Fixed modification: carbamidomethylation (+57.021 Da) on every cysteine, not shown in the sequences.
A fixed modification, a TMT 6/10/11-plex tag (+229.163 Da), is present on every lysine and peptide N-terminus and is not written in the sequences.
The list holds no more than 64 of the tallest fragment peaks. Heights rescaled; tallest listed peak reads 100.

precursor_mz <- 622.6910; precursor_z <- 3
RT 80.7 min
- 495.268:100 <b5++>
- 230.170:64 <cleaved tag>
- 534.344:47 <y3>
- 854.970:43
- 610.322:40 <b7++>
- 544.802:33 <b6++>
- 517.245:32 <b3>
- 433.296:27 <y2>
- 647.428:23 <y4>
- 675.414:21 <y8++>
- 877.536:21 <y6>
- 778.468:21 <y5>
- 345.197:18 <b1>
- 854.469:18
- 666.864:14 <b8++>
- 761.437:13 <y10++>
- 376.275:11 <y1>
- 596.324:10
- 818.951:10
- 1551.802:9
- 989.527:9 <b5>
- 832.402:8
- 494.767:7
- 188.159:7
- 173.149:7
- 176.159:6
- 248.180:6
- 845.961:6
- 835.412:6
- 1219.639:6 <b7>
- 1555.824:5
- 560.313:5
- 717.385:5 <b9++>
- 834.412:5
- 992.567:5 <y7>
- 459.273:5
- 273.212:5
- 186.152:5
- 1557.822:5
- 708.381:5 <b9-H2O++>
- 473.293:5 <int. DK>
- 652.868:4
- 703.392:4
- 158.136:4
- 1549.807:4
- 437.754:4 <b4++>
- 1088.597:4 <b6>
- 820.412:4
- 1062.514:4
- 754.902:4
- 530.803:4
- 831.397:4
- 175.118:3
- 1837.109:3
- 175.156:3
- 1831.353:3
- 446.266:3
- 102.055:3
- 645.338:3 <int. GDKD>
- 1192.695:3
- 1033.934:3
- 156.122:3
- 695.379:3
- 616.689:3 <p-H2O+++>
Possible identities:
1. DGDKDVMITGK [very high, 99%]
Monoisotopic mass: 1865.0537 Da; Precursor mass error: -1.3 ppm; Matched intensity: 69%; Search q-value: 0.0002; Precursor neutral mass: 1865.051 Da; Order not fixed by the main ion series: G2-D3

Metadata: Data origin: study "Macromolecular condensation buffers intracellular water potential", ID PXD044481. This sample is of Mus musculus origin. Conditions of this sample: material: primary lung fibroblasts; tmt channels: control, hypoosmotic, hyperosmotic, low temperature, high temperature (duplicates) mixed in one run. The peptides come from proteins digested with trypsin. Setup: Q Exactive, HCD.